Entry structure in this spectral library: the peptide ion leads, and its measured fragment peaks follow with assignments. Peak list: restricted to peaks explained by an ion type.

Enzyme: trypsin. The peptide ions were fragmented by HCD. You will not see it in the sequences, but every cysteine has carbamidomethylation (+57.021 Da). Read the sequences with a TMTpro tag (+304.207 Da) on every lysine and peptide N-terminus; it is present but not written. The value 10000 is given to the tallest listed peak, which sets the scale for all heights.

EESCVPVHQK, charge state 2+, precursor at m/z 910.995
110.072(1964) (immonium H)
266.125(844) (internal HQ)
305.215(2280) (cleaved tag)
334.188(667) (internal PVH)
406.262(840) (a_1)
434.257(3645) (b_1)
451.320(6651) (y_1)
456.783(451) (y_5²⁺)
462.247(890) (internal PVHQ)
535.305(598) (a_2)
561.368(1167) (y_2-H2O)
562.352(2049) (y_2-NH3)
563.300(2561) (b_2)
579.379(7337) (y_2)
650.332(1908) (b_3)
716.438(10000) (y_3)
782.367(3004) (a_4)
792.353(1090) (b_4-H2O)
810.363(9356) (b_4)
815.507(971) (y_4)
895.534(591) (y_5-NH3)
901.991(863) (precursor-H2O²⁺)
1006.484(1166) (b_6)
1011.628(1259) (y_6)
1077.558(1019) (a_7)
1105.553(4564) (b_7)
1171.659(624) (y_7)
1242.612(2509) (b_8)
1258.691(1294) (y_8)
1370.672(1369) (b_9)
1387.732(1112) (y_9)
Certainty: very strong, 99%